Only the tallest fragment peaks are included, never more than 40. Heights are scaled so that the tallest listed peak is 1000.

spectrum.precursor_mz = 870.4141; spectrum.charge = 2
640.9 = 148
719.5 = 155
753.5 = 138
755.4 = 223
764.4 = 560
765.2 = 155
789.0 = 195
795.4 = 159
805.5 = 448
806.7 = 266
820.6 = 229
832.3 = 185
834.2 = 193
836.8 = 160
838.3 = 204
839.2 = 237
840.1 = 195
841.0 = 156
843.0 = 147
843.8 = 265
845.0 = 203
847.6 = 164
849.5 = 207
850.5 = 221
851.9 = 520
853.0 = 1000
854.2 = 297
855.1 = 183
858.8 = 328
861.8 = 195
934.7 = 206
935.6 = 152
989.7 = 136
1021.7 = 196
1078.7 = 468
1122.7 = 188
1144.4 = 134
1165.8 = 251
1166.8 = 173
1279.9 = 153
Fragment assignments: y7 at 805.5 | y8 at 934.7 | y9 at 1021.7 | y10 at 1078.7 | y11 at 1165.8 | y12 at 1279.9 | y14^2 at 764.4 | b7 at 719.5 | precursor-H2O^2 at 861.8 | y11+i at 1166.8
Best hit: VLFTNSGSESNDSQVR
P(correct): 0.99
PTMs: none
Molecular formula: C71H114N22O29
Monoisotopic mass: 1738.8122 Da
Error: +0.8 ppm
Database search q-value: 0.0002
Neutral mass: 1738.814 Da

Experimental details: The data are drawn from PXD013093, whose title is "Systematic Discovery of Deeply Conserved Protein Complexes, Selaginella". Sample source (organism): Selaginella moellendorffii. Experimental condition: run type: fraction series; material: green tissue; extract: native protein extract, size exclusion chromatography; fraction: SEC fraction 12. For digestion, trypsin was used. Instrument used: Orbitrap Fusion Lumos. Fragment tolerance: 0.5 m/z.